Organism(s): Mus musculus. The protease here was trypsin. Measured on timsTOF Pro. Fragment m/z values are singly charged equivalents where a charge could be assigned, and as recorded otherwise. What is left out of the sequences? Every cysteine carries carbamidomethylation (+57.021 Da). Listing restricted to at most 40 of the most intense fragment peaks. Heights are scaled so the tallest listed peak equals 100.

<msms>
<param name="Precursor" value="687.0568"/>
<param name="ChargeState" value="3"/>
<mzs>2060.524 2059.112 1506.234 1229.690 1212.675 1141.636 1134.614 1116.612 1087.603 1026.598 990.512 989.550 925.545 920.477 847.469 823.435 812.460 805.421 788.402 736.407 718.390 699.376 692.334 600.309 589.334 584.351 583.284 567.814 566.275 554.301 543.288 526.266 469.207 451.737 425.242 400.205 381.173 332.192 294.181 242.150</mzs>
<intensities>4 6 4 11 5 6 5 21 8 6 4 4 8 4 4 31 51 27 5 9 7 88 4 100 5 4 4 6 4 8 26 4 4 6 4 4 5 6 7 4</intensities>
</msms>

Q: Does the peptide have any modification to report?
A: None to report.

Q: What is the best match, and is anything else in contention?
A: QIISFFSPLTILVGPNGAGK
Certainty: near certain

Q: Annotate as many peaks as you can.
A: b2 242.150, y4 332.192, b4-17 425.242, int(SFFS) 469.207, y6-17 526.266, y6 543.288, y7-17 583.284, b5 589.334, y7 600.309, y8 699.376, b6-18 718.390, b6 736.407, b7-18 805.421, y9 812.460, b7 823.435, y10 925.545, y11 1026.598, b10-18 1116.612, b10 1134.614, b11-18 1229.690

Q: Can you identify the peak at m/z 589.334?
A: You are looking at b5 at m/z 589.334, which corresponds to the first 5 residues (QIISF), charge 1+.